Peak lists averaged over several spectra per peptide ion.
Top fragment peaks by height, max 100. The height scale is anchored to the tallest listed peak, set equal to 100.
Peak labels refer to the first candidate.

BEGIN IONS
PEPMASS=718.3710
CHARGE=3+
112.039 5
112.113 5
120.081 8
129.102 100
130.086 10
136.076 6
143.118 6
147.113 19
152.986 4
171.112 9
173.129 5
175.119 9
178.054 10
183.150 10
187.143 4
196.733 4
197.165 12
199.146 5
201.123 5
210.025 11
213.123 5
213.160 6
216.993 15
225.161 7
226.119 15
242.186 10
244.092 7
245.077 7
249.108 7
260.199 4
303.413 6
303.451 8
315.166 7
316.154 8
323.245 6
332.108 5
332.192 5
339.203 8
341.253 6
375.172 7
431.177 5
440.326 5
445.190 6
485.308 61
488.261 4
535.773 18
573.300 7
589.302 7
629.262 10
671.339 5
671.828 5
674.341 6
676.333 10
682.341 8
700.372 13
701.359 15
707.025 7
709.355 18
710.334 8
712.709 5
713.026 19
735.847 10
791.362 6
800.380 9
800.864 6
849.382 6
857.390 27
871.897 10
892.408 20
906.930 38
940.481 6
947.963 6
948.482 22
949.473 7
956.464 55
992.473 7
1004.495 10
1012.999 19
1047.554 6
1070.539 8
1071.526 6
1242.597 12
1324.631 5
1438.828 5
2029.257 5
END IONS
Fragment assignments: 147.113 y1 +K | 332.192 y3 +GQ | 1070.539 y9 | 535.773 y9++ | 1242.597 y11 +GD | 671.339 y12++ +V | 735.847 y13++ +E | 800.380 y14++ +E | 857.390 y15++ +N | 906.930 y16++ +V | 956.464 y17++ +V | 1012.999 y18++ +I | 242.186 b2 +KI | 341.253 b3 +V | 440.326 b4 +V | 129.102 y1-H2O | 130.086 y1-NH3 | 315.166 y3-NH3 | 1324.631 y12-NH3 | 791.362 y14-H2O++ | 947.963 y17-NH3++ | 1004.495 y18-NH3++ | 225.161 b2-NH3 | 323.245 b3-H2O | 712.709 parent-NH3+++ | 120.081 imm. F | 136.076 imm. Y | 1071.526 y9 13C
Candidate: KIVVNEEVGDTGRYNFGQK
Chance of being right: 0.99
Modified residues: none | Chemical formula: C94H149N27O31 | Monoisotopic mass: 2152.0913 Da | Bonds covered: 11 of 18 | Species: Escherichia coli

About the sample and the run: Organism(s): Escherichia coli. Peptide fragmentation: HCD.